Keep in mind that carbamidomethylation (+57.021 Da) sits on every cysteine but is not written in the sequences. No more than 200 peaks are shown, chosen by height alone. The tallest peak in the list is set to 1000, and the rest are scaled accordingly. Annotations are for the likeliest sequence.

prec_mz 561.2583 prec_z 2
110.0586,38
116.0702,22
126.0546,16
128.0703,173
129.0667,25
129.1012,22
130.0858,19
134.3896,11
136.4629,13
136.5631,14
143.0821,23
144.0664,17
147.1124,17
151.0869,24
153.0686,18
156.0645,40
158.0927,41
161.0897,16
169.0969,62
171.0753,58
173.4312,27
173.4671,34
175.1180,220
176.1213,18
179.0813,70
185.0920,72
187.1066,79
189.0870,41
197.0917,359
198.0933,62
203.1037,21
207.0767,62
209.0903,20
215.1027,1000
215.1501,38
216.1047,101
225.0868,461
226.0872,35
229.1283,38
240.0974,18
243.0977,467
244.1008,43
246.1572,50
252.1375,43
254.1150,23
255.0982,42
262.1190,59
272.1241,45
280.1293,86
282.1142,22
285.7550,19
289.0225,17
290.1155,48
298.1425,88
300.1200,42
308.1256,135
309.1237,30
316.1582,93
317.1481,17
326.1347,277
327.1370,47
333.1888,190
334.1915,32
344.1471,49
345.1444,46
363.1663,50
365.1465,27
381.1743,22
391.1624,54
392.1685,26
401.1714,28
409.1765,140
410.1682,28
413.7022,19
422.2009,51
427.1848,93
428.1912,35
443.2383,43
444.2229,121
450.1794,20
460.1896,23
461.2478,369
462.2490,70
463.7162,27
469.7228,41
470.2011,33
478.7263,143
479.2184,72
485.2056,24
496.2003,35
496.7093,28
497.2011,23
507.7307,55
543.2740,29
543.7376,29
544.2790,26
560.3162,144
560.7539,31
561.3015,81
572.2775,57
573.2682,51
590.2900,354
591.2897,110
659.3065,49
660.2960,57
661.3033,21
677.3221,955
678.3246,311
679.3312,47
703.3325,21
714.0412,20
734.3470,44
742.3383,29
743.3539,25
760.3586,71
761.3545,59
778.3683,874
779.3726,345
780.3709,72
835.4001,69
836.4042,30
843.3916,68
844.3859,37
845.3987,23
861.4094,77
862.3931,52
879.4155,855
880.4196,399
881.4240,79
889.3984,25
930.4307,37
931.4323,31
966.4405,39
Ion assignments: 175.12: y1 +R | 246.16: y2 +A | 333.19: y3 +S | 461.25: y4 +Q | 590.29: y5 +E | 677.32: y6 +S | 778.37: y7 +T | 879.42: y8 +T | 966.44: y9 +S | 156.06: b1 +[Delta:H(2)C(2)]-E | 243.10: b2 +S | 344.15: b3 +T | 158.09: y1-NH3 | 229.13: y2-NH3 | 316.16: y3-NH3 | 443.24: y4-H2O | 444.22: y4-NH3 | 572.28: y5-H2O | 573.27: y5-NH3 | 659.31: y6-H2O | 660.30: y6-NH3 | 760.36: y7-H2O | 381.17: y7-NH3++ | 861.41: y8-H2O | 862.39: y8-NH3 | 225.09: b2-H2O | 326.13: b3-H2O | 427.18: b4-H2O | 128.07: a1 | 215.10: a2 | 171.08: ST-H2O internal | 185.09: TT-H2O internal | 189.09: ST internal | 203.10: TT internal | 176.12: y1 isotope | 216.10: a2 isotope | 244.10: b2 isotope | 327.14: b3-H2O isotope | 334.19: y3 isotope | 428.19: b4-H2O isotope | 462.25: y4 isotope | 591.29: y5 isotope | 661.30: y6-NH3 isotope | 678.32: y6 isotope | 679.33: y6 2nd isotope | 779.37: y7 isotope | 780.37: y7 2nd isotope | 880.42: y8 isotope | 881.42: y8 2nd isotope
Best match: [Delta:H(2)C(2)]-ESTTSEQSAR 90%
PTMs: an acetaldehyde adduct on the N-terminus
Calculated mass: 1120.4996 Da
Mass error: +2.1 ppm
Intensity explained: 71%
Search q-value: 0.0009
Protein match: ATP synthase F(1) complex subunit gamma, mitochondrial (Atp5f1c, Q91VR2)
Protein positions: 244-253
Protein's organism: Mus musculus
Neutral mass: 1120.502 Da

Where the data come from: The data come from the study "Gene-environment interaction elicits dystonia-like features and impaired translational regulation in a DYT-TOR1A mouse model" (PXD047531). Sample organism: Mus musculus. Conditions of this sample: material: cerebral cortex; treatment: naive (no nerve injury); fraction: 5. The digesting enzyme was trypsin. Note that the data were acquired on Orbitrap Fusion with HCD fragmentation.